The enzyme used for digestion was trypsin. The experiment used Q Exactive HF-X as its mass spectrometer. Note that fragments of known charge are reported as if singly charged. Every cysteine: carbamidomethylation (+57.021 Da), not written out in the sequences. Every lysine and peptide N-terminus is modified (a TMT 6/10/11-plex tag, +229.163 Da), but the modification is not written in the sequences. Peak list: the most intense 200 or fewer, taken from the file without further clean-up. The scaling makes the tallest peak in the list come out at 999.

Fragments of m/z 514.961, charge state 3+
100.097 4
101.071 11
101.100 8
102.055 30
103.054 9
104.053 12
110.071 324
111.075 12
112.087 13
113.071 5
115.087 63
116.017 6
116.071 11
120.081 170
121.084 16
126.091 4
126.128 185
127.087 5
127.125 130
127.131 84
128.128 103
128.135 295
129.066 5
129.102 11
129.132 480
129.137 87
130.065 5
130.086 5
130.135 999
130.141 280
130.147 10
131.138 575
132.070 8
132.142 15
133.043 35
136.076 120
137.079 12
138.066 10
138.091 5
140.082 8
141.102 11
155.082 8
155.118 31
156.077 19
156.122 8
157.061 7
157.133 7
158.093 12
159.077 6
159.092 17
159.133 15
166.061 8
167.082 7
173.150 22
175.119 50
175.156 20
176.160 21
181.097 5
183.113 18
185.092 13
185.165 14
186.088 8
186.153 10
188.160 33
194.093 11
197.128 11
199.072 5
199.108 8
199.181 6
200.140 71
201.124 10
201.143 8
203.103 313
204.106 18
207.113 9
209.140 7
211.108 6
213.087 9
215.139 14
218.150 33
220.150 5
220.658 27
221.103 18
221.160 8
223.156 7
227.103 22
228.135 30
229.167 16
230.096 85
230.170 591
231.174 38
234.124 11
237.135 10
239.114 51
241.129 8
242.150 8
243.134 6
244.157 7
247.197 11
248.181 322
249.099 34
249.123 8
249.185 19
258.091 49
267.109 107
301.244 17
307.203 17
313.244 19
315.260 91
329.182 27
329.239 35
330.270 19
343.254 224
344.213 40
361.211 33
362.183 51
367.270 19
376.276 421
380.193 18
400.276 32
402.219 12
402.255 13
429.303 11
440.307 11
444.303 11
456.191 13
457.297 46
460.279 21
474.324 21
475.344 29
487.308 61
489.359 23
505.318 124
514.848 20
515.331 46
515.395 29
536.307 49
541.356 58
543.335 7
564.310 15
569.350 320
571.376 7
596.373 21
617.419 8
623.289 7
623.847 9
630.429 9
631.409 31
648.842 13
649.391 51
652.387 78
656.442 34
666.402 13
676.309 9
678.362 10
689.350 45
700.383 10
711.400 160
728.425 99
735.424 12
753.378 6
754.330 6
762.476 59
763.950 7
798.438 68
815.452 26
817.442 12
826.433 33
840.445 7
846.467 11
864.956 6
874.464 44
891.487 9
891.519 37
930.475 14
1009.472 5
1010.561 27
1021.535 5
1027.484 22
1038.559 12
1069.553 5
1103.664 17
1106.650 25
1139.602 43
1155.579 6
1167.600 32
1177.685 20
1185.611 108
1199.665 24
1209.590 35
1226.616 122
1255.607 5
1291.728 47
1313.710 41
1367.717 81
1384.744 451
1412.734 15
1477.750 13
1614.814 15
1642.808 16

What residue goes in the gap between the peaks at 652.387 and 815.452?
The match is tyrosine (Y): gap 163.065, residue mass 163.063.

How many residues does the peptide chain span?
Residues: 8.

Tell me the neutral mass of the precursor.
The neutral mass is 1541.861 Da, from (m/z − 1.00728) × 3.

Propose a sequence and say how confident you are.
NLRDYFEK
Confidence in the match: 0.99
Runners-up: none

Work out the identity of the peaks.
imm. E 102.055
imm. R-NH3 112.087
imm. F 120.081
imm. F iso1 121.084
reporter 126.128
reporter 127.125
reporter 127.131
reporter 128.128
reporter 128.135
reporter 129.132
reporter 129.137
reporter 130.135
reporter 130.141
reporter 130.147
reporter 131.138
reporter iso1 132.142
imm. Y 136.076
imm. Y iso1 137.079
intact tag 230.170
intact tag iso1 231.174
y(2)-H2O²⁺ 244.157
b(3)²⁺ 307.203
b(1) 344.213
y(1) 376.276
a(2) 429.303
b(2) 457.297
y(2)-H2O 487.308
y(2) 505.318
b(3)-NH3 596.373
y(3) 652.387
b(4)-NH3 711.400
b(4) 728.425
y(4) 815.452
b(5)-NH3 874.464
b(5) 891.487
y(5) 930.475
a(6) 1010.561
b(6)-NH3 1021.535
b(6) 1038.559
y(6)-NH3 1069.553
a(7) 1139.602
b(7) 1167.600
y(7) 1199.665

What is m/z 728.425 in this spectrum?
For m/z 728.425, the assignment is b(4): the first 4 residues (NLRD), charge 1+.

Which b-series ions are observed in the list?
b1, b2, b3, b4, b5, b6 and b7.